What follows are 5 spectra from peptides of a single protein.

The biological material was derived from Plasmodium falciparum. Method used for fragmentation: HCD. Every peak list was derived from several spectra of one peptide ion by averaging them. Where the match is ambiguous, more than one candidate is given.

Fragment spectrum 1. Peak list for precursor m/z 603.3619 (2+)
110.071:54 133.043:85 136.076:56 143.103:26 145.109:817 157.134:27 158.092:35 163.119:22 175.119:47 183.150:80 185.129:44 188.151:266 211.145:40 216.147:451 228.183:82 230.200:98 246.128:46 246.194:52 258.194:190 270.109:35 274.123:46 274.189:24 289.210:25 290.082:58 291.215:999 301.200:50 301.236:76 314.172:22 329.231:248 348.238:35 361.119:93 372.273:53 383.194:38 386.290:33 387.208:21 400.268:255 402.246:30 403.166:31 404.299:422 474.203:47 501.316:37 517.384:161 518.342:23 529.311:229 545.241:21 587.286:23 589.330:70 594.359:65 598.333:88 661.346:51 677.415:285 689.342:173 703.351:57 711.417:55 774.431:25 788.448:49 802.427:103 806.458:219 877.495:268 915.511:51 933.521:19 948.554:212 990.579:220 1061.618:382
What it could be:
#1 (+144.10)-ALAEC(+57.02)LLK(+144.10), 0.99
Assigned peaks: y(1) = 291.215; y(2) = 404.299; y(3) = 517.384; y(4) = 677.415; y(5) = 806.458; y(6) = 877.495; y(7) = 990.579; b(1) = 216.147; b(2) = 329.231; b(3) = 400.268; b(4) = 529.311; b(5) = 689.342; b(6) = 802.427; b(7) = 915.511; y(1)-17 = 274.189; y(2)-18 = 386.290; y(5)-18 = 788.448; a(1) = 188.151; a(2) = 301.236; a(3) = 372.273; a(4) = 501.316; a(5) = 661.346; a(6) = 774.431; precursor-18^2 = 594.359; int LA-28 = 157.134; int LA = 185.129; int C(+57.02)L-28 = 246.128; int C(+57.02)L = 274.123; int EC(+57.02) = 290.082; int LAE = 314.172; int AEC(+57.02) = 361.119; int C(+57.02)LL = 387.208; int EC(+57.02)L = 403.166; int LAEC(+57.02) = 474.203; imm(C(cam)) = 133.043; cleaved tag = 145.109

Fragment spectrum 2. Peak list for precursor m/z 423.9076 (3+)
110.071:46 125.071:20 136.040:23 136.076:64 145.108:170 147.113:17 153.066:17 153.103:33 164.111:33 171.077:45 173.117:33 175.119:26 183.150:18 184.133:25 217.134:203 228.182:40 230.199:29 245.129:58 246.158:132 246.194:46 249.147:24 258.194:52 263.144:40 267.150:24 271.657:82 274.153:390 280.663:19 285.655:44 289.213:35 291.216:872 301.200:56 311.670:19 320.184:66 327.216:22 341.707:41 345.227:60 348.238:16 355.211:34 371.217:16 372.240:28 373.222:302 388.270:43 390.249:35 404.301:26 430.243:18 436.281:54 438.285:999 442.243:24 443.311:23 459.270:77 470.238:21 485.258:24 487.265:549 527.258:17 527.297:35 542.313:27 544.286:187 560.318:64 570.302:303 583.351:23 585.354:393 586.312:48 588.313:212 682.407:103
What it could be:
#1 (+144.10)-EVNTPFFK(+144.10), 0.99
Assigned peaks: y(1) = 291.216; y(2) = 438.285; y(3) = 585.354; y(4) = 682.407; y(4)^2 = 341.707; b(1) = 274.153; b(2) = 373.222; b(3) = 487.265; b(4) = 588.313; b(2)-18 = 355.211; b(3)-17 = 470.238; b(4)-18 = 570.302; a(1) = 246.158; a(2) = 345.227; a(3) = 459.270; a(4) = 560.318; int PF-28 = 217.134; int PF = 245.129; cleaved tag = 145.108

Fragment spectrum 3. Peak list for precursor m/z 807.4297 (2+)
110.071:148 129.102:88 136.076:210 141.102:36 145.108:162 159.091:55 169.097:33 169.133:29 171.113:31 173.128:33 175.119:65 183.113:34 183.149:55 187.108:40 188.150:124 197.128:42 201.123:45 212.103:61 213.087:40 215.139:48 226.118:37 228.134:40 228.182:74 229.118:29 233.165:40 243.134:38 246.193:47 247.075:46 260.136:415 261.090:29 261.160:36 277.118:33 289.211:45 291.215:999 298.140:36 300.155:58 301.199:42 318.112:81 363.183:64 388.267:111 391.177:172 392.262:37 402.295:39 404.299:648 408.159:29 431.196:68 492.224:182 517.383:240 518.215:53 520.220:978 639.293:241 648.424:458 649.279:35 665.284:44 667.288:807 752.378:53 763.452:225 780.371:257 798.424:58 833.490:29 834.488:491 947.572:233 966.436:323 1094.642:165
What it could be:
#1 (+144.10)-DMEFIADMLLK(+144.10), 0.99
Assigned peaks: y(1) = 291.215; y(2) = 404.299; y(3) = 517.383; y(4) = 648.424; y(5) = 763.452; y(6) = 834.488; y(7) = 947.572; y(8) = 1094.642; b(1) = 260.136; b(2) = 391.177; b(3) = 520.220; b(4) = 667.288; b(5) = 780.371; b(7) = 966.436; b(4)-18 = 649.279; a(2) = 363.183; a(3) = 492.224; a(4) = 639.293; a(5) = 752.378; precursor-18^2 = 798.424; int FI-28 = 233.165; int DM = 247.075; int ME = 261.090; int FI = 261.160; int EF = 277.118; int IAD = 300.155; int ADM = 318.112; int MEF = 408.159; int IADM = 431.196; cleaved tag = 145.108

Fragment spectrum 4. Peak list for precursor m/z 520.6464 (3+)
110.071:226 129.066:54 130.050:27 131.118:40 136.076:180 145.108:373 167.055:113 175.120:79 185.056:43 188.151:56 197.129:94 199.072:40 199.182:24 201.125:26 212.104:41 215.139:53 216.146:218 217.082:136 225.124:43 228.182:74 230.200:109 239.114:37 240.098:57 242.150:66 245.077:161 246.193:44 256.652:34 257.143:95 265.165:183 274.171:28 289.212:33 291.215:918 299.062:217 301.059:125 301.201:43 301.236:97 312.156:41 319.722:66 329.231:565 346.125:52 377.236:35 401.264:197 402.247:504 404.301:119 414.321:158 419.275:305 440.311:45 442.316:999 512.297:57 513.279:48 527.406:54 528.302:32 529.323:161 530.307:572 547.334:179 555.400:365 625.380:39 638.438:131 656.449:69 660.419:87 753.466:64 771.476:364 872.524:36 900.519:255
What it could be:
#1 (+144.10)-AILLTDELQQK(+144.10), 0.99
Assigned peaks: y(1) = 291.215; y(2) = 419.275; y(3) = 547.334; y(3)^2 = 274.171; y(4) = 660.419; b(1) = 216.146; b(2) = 329.231; b(3) = 442.316; b(4) = 555.400; b(5) = 656.449; b(6) = 771.476; b(7) = 900.519; y(2)-18 = 401.264; y(2)-17 = 402.247; y(3)-18 = 529.323; y(3)-17 = 530.307; b(5)-18 = 638.438; b(6)-18 = 753.466; a(1) = 188.151; a(2) = 301.236; a(3) = 414.321; a(4) = 527.406; a(7) = 872.524; int LT-18 = 197.129; int TD-18 = 199.072; int LT = 215.139; int TD = 217.082; int LQ = 242.150; int DE = 245.077; int TDE = 346.125; cleaved tag = 145.108

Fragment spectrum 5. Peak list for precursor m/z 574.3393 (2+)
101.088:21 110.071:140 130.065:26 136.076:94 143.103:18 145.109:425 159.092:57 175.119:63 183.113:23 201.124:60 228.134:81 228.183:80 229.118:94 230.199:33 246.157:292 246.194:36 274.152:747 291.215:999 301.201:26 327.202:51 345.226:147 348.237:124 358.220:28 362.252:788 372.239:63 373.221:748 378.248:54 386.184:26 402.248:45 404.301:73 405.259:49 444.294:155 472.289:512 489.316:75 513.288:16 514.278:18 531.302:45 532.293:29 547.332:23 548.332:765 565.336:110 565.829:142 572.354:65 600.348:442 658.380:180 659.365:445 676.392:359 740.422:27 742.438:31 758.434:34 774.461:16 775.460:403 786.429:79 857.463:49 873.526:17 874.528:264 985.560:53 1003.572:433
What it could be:
#1 (+144.10)-EVVQWAK(+144.10), 0.99
Assigned peaks: y(1) = 291.215; y(2) = 362.252; y(3) = 548.332; y(4) = 676.392; y(5) = 775.460; y(6) = 874.528; b(1) = 274.152; b(2) = 373.221; b(3) = 472.289; b(4) = 600.348; b(5) = 786.429; b(6) = 857.463; y(3)-17 = 531.302; y(4)-18 = 658.380; y(4)-17 = 659.365; y(5)-17 = 758.434; a(1) = 246.157; a(2) = 345.226; a(3) = 444.294; a(4) = 572.354; precursor-18^2 = 565.336; precursor-17^2 = 565.829; int VQ = 228.134; int VVQ = 327.202; int QWA = 386.184; int VVQW = 513.288; imm(W) = 159.092; cleaved tag = 145.109

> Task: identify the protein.
Serine hydroxymethyltransferase (SHMT, Q8I566).

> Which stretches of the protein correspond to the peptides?
EVNTPFFK (287-294), ALAECLLK (306-313), DMEFIADMLLK (386-396), AILLTDELQQK (397-407), EVVQWAK (431-437).

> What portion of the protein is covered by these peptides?
They cover 10% of the protein, 45 of its 442 residues.